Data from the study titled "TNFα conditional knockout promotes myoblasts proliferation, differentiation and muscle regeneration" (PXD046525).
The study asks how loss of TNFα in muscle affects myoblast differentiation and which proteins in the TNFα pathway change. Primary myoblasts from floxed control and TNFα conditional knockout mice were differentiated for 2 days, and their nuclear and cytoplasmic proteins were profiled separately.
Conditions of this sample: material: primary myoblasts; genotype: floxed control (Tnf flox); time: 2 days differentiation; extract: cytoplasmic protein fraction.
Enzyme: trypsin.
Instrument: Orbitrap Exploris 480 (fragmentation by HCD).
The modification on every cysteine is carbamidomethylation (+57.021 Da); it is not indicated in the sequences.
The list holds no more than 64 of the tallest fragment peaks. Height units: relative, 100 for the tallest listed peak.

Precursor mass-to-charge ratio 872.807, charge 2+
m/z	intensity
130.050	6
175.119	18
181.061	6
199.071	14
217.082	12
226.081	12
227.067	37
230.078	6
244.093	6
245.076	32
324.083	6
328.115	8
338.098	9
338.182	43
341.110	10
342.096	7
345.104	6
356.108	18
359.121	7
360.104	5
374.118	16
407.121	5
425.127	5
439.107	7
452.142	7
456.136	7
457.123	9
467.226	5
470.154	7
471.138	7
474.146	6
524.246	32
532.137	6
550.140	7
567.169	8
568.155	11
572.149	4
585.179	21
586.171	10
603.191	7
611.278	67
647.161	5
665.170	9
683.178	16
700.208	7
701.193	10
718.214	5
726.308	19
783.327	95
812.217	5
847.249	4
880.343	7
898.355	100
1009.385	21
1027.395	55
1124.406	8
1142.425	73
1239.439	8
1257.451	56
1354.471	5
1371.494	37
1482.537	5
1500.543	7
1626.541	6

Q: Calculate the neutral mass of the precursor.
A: Using (m/z − 1.00728) × 2, the mass is 1743.599 Da.

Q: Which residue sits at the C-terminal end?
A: Arginine, symbol R.

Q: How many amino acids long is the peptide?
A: 15 residues long.

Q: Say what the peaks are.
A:
mz,ion
175.119,y1 +R
338.182,y2 +Y
467.226,y3 +E
524.246,y4 +G
611.278,y5 +S
726.308,y6 +D
783.327,y7 +G
898.355,y8 +D
1027.395,y9 +E
1142.425,y10 +D
1257.451,y11 +D
1371.494,y12 +N
1500.543,y13 +E
245.076,b2 +ED
374.118,b3 +E
603.191,b5 +ND
718.214,b6 +D
880.343,y8-H2O
1009.385,y9-H2O
1124.406,y10-H2O
1239.439,y11-H2O
1354.471,y12-NH3
1482.537,y13-H2O
227.067,b2-H2O
356.108,b3-H2O
470.154,b4-H2O
471.138,b4-NH3
585.179,b5-H2O
700.208,b6-H2O
701.193,b6-NH3
217.082,a2
226.081,internal EN-H2O
230.078,internal ND
244.093,internal EN
341.110,internal DEN-H2O
342.096,internal DDE-H2O
345.104,internal NDD
359.121,internal DEN
360.104,internal DDE
474.146,internal DEND

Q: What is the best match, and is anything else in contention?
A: EDENDDEDGDSGEYR, 0.99